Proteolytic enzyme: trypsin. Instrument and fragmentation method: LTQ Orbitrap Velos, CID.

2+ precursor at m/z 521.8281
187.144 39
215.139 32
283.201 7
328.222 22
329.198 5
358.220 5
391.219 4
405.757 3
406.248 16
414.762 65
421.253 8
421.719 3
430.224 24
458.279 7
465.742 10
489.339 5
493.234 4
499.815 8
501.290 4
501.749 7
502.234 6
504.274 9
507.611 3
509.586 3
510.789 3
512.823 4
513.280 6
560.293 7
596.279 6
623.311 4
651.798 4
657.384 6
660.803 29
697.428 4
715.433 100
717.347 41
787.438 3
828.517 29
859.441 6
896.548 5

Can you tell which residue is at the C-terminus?
That is lysine (K).

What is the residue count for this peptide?
9 residues long.

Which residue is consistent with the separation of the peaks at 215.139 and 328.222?
The gap comes to 113.083. The residue that fits is leucine or isoleucine (L/I), residue mass 113.084.

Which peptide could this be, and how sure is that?
TLLPEKTIK
Est. probability: 95%
Other possibilities: none

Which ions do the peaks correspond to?
489.339 y4, 715.433 y6, 358.220 y6(2+), 828.517 y7, 414.762 y7(2+), 215.139 b2, 328.222 b3, 896.548 b8, 697.428 y6-18, 405.757 y7-18(2+), 406.248 y7-17(2+), 187.144 a2, 512.823 precursor-18(2+)

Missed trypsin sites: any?
Yes, 1: after K6.

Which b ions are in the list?
b2, b3 and b8.

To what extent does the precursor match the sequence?
The calculated m/z comes out at 521.8290, for an error of -1.7 ppm.